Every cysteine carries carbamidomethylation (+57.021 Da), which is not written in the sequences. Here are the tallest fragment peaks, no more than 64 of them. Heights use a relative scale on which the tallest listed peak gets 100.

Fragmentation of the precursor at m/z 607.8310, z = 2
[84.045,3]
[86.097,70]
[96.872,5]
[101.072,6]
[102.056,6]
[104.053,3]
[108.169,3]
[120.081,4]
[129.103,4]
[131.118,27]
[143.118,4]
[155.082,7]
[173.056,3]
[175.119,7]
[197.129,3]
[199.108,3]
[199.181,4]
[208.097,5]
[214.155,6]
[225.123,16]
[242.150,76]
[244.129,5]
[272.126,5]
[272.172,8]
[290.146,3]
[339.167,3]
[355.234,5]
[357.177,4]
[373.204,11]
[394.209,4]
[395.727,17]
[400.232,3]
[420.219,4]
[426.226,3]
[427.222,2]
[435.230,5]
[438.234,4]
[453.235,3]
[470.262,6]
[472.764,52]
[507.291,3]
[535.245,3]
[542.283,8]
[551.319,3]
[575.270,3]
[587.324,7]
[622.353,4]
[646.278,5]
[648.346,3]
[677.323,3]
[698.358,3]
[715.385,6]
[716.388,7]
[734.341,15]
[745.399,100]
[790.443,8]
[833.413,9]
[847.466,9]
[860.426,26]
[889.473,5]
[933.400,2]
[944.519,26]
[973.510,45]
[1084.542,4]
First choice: LQLDPTFQPR
Estimated probability: 0.99
Formula: C55H87N15O16; Theoretical neutral mass: 1213.6455 Da; Mass error: +1.6 ppm; Explained intensity: 58%; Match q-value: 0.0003; Order not fixed by the main ion series: L1-Q2, T6-F7
Assignments:
- 84.045: imm Q-NH3
- 86.097: imm L/I
- 101.072: imm Q
- 120.081: imm F
- 175.119: y1
- 199.108: int. PT
- 214.155: a2
- 225.123: b2-NH3
- 242.150: b2
- 272.172: y2
- 355.234: b3
- 357.177: int. QLD
- 373.204: y6²⁺
- 400.232: y3
- 427.222: int. LDPT
- 453.235: b4-NH3
- 470.262: b4
- 542.283: y9-H2O²⁺
- 648.346: y5
- 745.399: y6
- 860.426: y7
- 973.510: y8
- 1084.542: y9-NH3

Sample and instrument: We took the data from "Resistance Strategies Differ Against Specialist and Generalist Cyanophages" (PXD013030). The sample: organism: Synechococcus; treatment: cyanophage infection. The peptides come from proteins digested with trypsin. Measured on Q Exactive (HCD).